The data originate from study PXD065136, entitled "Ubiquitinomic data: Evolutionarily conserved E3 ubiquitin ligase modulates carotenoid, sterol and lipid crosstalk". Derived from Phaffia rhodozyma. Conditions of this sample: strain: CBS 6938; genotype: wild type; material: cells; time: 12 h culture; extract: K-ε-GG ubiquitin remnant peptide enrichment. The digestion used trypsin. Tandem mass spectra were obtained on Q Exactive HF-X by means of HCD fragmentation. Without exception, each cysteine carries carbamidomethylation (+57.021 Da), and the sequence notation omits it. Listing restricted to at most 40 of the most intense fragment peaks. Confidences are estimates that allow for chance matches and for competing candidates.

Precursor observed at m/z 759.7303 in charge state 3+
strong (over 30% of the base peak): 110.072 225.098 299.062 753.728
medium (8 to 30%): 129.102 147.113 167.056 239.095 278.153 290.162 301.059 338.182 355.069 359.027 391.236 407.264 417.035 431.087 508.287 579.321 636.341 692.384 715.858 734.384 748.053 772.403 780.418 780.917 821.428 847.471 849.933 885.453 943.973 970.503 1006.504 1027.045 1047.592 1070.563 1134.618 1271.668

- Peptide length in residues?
  It has 22 residues.

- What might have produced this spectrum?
  HSIGLAGQGGQHSSLLSQQLMK
Confidence: 0.99

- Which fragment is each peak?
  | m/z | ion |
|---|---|
| 110.072 | imm. H |
| 129.102 | y1-H2O |
| 147.113 | y1 |
| 225.098 | b2 |
| 278.153 | y2 |
| 290.162 | b6++ |
| 338.182 | b3 |
| 391.236 | y3 |
| 508.287 | b5 |
| 579.321 | b6 |
| 636.341 | b7 |
| 715.858 | b15++ |
| 734.384 | y6 |
| 753.728 | precursor-H2O+++ |
| 772.403 | b16++ |
| 821.428 | b9 |
| 847.471 | y7 |
| 849.933 | y16++ |
| 885.453 | y17++ |
| 943.973 | b19++ |
| 970.503 | y19++ |
| 1006.504 | b11 |
| 1027.045 | y20++ |
| 1047.592 | y9 |
| 1070.563 | y21++ |
| 1134.618 | y10 |
| 1271.668 | y11 |

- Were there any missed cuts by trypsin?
  None were missed.

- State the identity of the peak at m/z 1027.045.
  What appears at m/z 1027.045 is y20++, namely the last 20 residues (IGLAGQGGQHSSLLSQQLMK), charge 2+.